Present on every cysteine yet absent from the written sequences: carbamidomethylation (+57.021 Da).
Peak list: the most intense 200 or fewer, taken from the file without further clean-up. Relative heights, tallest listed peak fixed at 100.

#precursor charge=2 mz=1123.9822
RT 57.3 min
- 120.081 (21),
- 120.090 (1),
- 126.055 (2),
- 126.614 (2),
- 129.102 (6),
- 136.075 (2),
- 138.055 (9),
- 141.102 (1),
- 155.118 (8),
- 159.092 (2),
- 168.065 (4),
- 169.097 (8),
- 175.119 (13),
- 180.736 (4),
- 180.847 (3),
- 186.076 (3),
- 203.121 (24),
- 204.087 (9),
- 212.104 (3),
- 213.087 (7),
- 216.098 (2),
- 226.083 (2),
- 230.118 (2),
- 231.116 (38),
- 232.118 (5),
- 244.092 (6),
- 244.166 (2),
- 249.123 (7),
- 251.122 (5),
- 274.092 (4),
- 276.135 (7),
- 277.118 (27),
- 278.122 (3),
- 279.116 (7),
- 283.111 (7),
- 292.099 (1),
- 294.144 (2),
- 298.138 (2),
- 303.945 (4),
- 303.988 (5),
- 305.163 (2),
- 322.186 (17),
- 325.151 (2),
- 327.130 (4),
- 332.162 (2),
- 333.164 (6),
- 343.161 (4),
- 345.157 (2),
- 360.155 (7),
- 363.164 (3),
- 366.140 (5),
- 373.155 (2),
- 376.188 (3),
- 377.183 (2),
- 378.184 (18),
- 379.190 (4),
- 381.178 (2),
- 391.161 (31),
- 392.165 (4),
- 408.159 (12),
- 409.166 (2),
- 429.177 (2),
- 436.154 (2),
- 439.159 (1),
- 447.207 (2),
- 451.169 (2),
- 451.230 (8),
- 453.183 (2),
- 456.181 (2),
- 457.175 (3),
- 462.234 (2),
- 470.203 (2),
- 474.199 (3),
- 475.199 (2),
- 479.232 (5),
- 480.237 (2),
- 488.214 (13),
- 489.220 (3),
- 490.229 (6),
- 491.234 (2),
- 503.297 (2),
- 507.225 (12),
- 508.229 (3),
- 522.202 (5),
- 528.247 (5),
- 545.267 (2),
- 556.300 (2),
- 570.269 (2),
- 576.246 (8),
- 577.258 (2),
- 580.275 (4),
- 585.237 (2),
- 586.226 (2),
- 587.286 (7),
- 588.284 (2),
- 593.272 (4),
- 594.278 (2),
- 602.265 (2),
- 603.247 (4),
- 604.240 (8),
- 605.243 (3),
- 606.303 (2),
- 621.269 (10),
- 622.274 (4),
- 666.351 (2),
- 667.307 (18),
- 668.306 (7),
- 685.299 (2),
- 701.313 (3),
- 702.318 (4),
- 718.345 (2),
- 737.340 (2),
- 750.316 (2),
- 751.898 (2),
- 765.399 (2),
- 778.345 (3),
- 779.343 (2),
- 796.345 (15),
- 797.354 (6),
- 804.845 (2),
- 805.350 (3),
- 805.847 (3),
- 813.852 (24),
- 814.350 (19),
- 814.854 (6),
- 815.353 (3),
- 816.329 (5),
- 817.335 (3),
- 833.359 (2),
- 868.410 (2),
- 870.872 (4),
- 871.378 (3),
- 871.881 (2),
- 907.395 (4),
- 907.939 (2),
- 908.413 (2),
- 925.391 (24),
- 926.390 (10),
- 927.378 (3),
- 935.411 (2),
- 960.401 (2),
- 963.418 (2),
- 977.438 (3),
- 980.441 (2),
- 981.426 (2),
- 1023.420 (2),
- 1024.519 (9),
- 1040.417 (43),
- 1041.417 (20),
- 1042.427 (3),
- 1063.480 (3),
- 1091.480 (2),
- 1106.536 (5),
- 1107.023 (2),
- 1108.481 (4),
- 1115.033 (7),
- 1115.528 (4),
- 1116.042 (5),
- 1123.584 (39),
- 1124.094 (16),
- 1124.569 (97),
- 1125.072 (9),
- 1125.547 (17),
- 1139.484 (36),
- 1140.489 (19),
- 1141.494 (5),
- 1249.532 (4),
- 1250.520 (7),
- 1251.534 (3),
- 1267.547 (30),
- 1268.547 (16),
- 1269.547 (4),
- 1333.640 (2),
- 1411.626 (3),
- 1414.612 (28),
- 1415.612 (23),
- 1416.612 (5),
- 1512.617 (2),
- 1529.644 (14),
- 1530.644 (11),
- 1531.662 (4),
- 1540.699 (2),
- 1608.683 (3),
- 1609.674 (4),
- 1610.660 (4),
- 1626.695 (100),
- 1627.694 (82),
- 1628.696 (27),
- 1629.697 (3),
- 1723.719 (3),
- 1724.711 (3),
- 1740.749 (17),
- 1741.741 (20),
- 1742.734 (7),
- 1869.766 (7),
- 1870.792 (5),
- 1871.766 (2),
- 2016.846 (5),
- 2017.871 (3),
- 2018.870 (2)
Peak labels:
120.081,immonium F
175.119,y1
203.121,a2
212.104,int NP
213.087,int PD
216.098,int EN-CO
226.083,int EN-H2O
231.116,b2
232.118,b2 iso1
244.092,int EN
249.123,int FE-CO
251.122,int MF-CO
276.135,int FQ
277.118,int FE
278.122,int FE iso1
279.116,int MF
305.163,y2-NH3
322.186,y2
327.130,int NPD
343.161,int QVD
360.155,int PDF
378.184,b3
379.190,b3 iso1
391.161,int FEN
392.165,int FEN iso1
408.159,int MFE
409.166,int MFE iso1
451.230,y3
474.199,int NPDF
479.232,a4
480.237,a4 iso1
488.214,int FENP
489.220,int FENP iso1
490.229,int DFQV
491.234,int DFQV iso1
507.225,b4
508.229,b4 iso1
522.202,int MFEN
580.275,y4
587.286,int PDFQV
593.272,a5
594.278,a5 iso1
604.240,b5-NH3
605.243,b5-NH3 iso1
621.269,b5
622.274,b5 iso1
667.307,y5
668.306,y5 iso1
778.345,y6-H2O
779.343,y6-H2O iso1
796.345,y6
797.354,y6 iso1
804.845,y13-H2O++
805.350,a7
813.852,y13++
814.350,y13++ iso1
814.854,y13++ iso2
815.353,y13++ iso3
816.329,b7-NH3
817.335,b7-NH3 iso1
833.359,b7
870.872,y14++
871.378,y14++ iso1
871.881,y14++ iso2
925.391,y7
926.390,y7 iso1
1040.417,y8
1041.417,y8 iso1
1042.427,y8 iso2
1108.481,b9
1139.484,y9
1140.489,y9 iso1
1141.494,y9 iso2
1249.532,y10-H2O
1250.520,y10-NH3
1251.534,y10-NH3 iso1
1267.547,y10
1268.547,y10 iso1
1269.547,y10 iso2
1414.612,y11
1415.612,y11 iso1
1416.612,y11 iso2
1512.617,y12-NH3
1529.644,y12
1530.644,y12 iso1
1608.683,y13-H2O
1609.674,y13-NH3
1626.695,y13
1627.694,y13 iso1
1628.696,y13 iso2
1629.697,y13 iso3
1723.719,y14-NH3
1724.711,y14-NH3 iso1
1740.749,y14
1741.741,y14 iso1
1742.734,y14 iso2
1869.766,y15
2016.846,y16
Top hit: VMFENPDFQVDEESEEFR
Match confidence: 99%
Formula: C98H139N23O36S
Theoretical neutral mass: 2245.9474 Da
Intensity explained: 70%
Bond coverage: 16 of 17
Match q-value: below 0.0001
Source protein: Nucleolar protein 10 (NOL10, Q9BSC4)
Protein's organism: Homo sapiens
Measured neutral mass: 2245.950 Da

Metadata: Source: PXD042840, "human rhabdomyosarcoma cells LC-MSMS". Organism(s): Homo sapiens. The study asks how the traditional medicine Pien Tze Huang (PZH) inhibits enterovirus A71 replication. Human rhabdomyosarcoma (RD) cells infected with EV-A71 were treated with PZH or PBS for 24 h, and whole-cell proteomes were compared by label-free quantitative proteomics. Sample conditions: strain: RD cell line; EV-A71 strain H; material: cells; medium: DMEM with 2% FBS; treatment: EV-A71 infection + Pien Tze Huang; dose: 20 µg/mL Pien Tze Huang; MOI 0.01; time: 24 h. Digestion was done with trypsin. Spectra were recorded on Q Exactive HF using HCD fragmentation.